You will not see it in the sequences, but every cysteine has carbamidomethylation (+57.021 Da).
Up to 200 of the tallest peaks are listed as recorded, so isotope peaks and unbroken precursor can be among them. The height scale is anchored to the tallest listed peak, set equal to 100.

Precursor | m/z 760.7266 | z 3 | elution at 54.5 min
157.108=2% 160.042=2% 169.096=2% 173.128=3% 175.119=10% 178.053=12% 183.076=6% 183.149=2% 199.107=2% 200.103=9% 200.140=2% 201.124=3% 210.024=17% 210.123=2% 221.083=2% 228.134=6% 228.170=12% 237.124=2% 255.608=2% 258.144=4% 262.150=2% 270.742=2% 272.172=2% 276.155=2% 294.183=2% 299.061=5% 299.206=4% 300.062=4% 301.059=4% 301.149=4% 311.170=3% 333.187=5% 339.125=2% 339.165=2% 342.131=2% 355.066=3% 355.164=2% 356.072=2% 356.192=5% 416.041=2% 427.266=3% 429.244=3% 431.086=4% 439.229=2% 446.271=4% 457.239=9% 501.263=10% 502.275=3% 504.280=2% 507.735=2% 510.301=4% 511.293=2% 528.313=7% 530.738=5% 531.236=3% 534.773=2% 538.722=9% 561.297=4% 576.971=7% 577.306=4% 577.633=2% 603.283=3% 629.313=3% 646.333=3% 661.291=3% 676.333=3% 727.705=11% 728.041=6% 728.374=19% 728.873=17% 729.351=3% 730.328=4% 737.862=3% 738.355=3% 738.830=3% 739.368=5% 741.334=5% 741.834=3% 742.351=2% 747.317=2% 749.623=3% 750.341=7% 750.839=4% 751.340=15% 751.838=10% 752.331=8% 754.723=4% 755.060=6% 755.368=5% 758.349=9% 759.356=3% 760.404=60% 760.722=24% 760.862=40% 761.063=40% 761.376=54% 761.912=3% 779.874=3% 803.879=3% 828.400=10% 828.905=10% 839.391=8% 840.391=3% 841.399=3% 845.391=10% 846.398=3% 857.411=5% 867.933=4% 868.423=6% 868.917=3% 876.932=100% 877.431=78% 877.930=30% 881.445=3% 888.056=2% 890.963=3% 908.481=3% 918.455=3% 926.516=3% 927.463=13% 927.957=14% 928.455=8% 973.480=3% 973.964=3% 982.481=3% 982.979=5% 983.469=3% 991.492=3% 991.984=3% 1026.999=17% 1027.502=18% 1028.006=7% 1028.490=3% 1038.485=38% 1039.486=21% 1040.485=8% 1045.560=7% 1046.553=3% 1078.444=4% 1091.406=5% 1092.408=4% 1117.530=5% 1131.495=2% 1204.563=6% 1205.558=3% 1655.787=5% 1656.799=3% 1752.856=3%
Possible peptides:
1) VKAQTPPGPSLSGSKSPCPQEK, probability 99%
Mods: only the fixed ones | Molecular formula: C97H162N28O33S | Monoisotopic mass: 2279.1580 Da | Bond coverage: 15 of 21 | Order taken from the database: G8-L11, G13-S14, P19-Q20, E21-K22
Peak annotations:
mz,ion
876.932,y17²⁺
877.431,y17²⁺ 13C
761.063,precursor³⁺ 13C
877.930,y17²⁺ 13C2
760.722,precursor³⁺
1027.502,y20²⁺ 13C
1026.999,y20²⁺
927.957,y18²⁺ 13C
927.463,y18²⁺
228.170,b2
727.705,y21³⁺
828.400,y16²⁺
845.391,y7
828.905,y16²⁺ 13C
501.263,y4
758.349,y6
200.103,int(AQ)
928.455,y18²⁺ 13C2
1028.006,y20²⁺ 13C2
528.313,b5
868.423,y17-NH3²⁺
755.060,precursor-NH3³⁺
1204.563,y11
728.041,y21³⁺ 13C
741.334,y6-NH3
1655.787,y16
1117.530,y10
982.979,y19-NH3²⁺
867.933,y17-H2O²⁺
301.149,int(AQT)
754.723,precursor-H2O³⁺
510.301,b5-H2O
299.206,b3
258.144,y2-H2O
201.124,int(SL)
427.266,b4
759.356,y6 13C
991.492,y19²⁺
1656.799,y16 13C
868.917,y17-NH3²⁺ 13C
661.291,y5
1752.856,y17
779.874,y15²⁺
973.480,y8
1205.558,y11 13C
881.445,b18-H2O²⁺
173.128,int(SL-CO)
918.455,y18-H2O²⁺
846.398,y7 13C
982.481,y19-H2O²⁺
429.244,int(KAQT)
339.165,int(PGPS)
742.351,y14-H2O²⁺
276.155,y2
199.107,int(TP)
511.293,b5-NH3
200.140,int(KA)

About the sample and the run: The study covers Homo sapiens and Mus musculus. Digestion: trypsin. Instrument: Q Exactive.